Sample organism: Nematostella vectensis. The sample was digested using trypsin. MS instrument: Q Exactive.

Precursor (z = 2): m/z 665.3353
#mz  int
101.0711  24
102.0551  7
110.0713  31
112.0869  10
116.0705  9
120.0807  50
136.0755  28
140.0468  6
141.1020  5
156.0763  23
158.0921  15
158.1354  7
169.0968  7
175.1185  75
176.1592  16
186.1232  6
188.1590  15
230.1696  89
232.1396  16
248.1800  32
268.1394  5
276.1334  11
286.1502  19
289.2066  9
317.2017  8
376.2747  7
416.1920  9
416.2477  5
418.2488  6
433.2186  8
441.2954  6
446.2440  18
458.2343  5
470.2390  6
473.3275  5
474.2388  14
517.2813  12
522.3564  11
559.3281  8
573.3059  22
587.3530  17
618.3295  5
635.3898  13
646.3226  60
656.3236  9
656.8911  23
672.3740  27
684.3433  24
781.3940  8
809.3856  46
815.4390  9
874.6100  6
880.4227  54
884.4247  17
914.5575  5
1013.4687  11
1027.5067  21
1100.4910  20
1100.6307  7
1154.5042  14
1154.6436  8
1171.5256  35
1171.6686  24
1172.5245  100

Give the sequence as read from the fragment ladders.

The precursor, m/z 665.3353 with charge state 2+, has neutral mass 1328.656 Da.

The y series is read from the C-terminus and starts from water plus a proton (19.018):
y1 175.1185: +156.1007 = R
y? 684.3433: +509.2248 = an unresolved gap
y? 884.4247: +200.0814 = a gap that could be A + E
y? 1013.4687: +129.0440 = E
From the end of the y ladder to the whole peptide (MH+): 316.19 = S with the terminal +229.16

b-ion series, N-terminus onward, starting at 1.007 (a proton):
b1 317.2017: +316.1944 = S with the terminal +229.16
b2 446.2440: +129.0423 = E
b3 517.2813: +71.0373 = A
b4 646.3226: +129.0413 = E
b5 809.3856: +163.0630 = Y
b6 880.4227: +71.0371 = A
The gap from the last b ion to the whole peptide (MH+, less water) is 431.23, which corresponds to an unresolved gap

Joining the ladders at b 880.4227 and y 175.1185: 275.13 = a gap that could be F + Q

From these steps alone: [+229.1629]-SEAEYA[gap 275.13]R.

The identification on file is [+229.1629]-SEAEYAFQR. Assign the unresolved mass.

275.13 Da is FQ, whose residues add up to 275.127.
Calculated mass 1328.656 Da; observed 1328.656 Da.

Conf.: 99%
Annotated peaks:
ion	m/z
y1	175.12
y5	684.34
y7	884.42
y8	1013.47
b1	317.20
b2	446.24
b3	517.28
b4	646.32
b5	809.39
b6	880.42
y1-NH3	158.09
y2-NH3	286.15
y3-NH3	433.22
a1	289.21
a2	418.25
a4	618.33
a5	781.39
p-H2O²⁺	656.32
immonium Q	101.07
immonium E	102.06
immonium R-NH3	112.09
immonium F	120.08
immonium Y	136.08
intact tag	230.17